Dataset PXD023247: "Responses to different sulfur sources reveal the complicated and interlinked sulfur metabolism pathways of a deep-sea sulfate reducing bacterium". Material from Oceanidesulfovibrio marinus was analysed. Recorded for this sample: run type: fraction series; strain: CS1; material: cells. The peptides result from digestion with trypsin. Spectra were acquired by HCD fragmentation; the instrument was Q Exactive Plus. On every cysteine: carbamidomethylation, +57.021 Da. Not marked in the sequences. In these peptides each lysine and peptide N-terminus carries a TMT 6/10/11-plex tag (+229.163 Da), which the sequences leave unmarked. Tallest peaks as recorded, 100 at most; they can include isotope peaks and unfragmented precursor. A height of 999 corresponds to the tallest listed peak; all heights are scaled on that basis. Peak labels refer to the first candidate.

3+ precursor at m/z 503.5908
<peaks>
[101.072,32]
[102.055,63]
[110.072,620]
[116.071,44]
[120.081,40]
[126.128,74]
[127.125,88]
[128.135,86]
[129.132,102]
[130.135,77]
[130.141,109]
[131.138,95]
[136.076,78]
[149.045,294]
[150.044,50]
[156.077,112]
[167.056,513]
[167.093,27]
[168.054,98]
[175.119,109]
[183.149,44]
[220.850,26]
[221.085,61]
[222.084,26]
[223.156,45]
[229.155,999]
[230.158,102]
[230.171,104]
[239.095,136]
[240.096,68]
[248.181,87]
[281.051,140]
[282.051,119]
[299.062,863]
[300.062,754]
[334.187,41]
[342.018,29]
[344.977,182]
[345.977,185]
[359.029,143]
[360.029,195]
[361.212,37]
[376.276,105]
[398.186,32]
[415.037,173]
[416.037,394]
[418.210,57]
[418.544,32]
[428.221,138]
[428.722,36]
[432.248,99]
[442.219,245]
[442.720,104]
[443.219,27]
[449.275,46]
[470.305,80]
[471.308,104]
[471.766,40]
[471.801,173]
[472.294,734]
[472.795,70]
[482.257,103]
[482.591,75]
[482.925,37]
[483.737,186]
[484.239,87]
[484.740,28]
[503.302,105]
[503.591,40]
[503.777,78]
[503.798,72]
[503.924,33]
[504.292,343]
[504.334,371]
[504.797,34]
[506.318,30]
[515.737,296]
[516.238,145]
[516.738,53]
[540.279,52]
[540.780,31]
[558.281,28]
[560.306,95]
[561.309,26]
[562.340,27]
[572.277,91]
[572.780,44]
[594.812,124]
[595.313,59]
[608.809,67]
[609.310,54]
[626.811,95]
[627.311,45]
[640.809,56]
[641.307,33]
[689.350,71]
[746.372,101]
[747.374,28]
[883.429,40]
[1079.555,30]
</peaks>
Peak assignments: 101.072 Q immonium; 102.055 E immonium; 110.072 H immonium; 126.128 reporter; 127.125 reporter; 128.135 reporter; 129.132 reporter; 130.135 reporter; 130.141 reporter; 131.138 reporter; 229.155 y2; 230.158 y2 13C; 230.171 tag ion; 361.212 b1; 398.186 internal HM[Oxidation]L; 432.248 b2; 442.219 b6++; 442.720 b6++ 13C; 443.219 b6++ 13C2; 482.257 parent-CH4SO+++; 482.591 parent-CH4SO+++ 13C; 482.925 parent-CH4SO+++ 13C2; 503.591 parent+++; 503.924 parent+++ 13C; 515.737 b7++; 516.238 b7++ 13C; 516.738 b7++ 13C2; 560.306 b3; 561.309 b3 13C; 562.340 y5-CH4SO; 572.277 b8++; 572.780 b8++ 13C; 640.809 b9++; 641.307 b9++ 13C; 689.350 b4; 746.372 b5; 747.374 b5 13C; 883.429 b6; 1079.555 b8-CH4SO
Rank 1: MAQEGHM[Oxidation]LHPL
Confidence: firm
Close rivals: none in contention
Termini: one end was not made by the enzyme; Order not shown by the fragments: P10-L11